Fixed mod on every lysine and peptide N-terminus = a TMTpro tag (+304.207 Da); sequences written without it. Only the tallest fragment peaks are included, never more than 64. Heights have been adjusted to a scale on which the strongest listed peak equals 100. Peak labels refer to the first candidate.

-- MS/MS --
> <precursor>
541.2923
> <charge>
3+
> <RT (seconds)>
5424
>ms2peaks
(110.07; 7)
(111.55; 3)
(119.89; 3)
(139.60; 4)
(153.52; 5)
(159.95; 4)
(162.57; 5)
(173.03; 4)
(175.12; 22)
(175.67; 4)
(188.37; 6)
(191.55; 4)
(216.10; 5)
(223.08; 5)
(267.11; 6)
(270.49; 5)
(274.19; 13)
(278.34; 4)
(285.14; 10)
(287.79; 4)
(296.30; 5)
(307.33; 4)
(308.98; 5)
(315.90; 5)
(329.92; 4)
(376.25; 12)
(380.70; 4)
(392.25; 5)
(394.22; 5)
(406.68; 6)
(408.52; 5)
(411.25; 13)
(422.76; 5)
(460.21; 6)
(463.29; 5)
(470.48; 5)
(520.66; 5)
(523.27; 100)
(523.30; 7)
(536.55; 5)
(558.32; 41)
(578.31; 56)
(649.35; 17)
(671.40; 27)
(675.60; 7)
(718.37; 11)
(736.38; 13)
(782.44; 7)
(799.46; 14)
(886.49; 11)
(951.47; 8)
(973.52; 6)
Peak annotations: 578.31 b3 | 558.32 y4 | 671.40 y5 | 175.12 y1 | 649.35 b4 | 799.46 y6 | 736.38 b5 | 274.19 y2 | 411.25 y3 | 376.25 b1 | 718.37 b5-H2O | 886.49 y7 | 285.14 int(FH) | 951.47 b7 | 110.07 Imm-H | 782.44 y6-NH3 | 973.52 y8 | 463.29 b2 | 216.10 int(SQ) | 394.22 y3-NH3
Top candidate: ASDASSQLFHVR, probability 99%
Modified residues: only the fixed ones | Calculated mass: 1620.8545 Da | Precursor error: +0.4 ppm | Intensity explained: 55% | Bonds covered: 11 of 11 | Measured neutral mass: 1620.855 Da

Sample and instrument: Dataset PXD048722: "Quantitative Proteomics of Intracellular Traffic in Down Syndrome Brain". The sample comes from Mus musculus. The study asks whether chronic fluoxetine treatment in young adulthood changes the synaptic proteome of the cerebral cortex in the Ts65Dn Down syndrome mouse model compared with euploid littermates. Male trisomic and euploid mice received fluoxetine or water from 28 to 88 days of age (4 per group), and synaptic fractions were compared by multiplexed quantitative proteomics. Experimental condition: strain: Ts65Dn x B6C3F1 offspring; material: cerebral cortex synaptic fraction; extract: Triton-insoluble synaptic fraction. Digestion of the proteins employed trypsin. Measured on Orbitrap Fusion.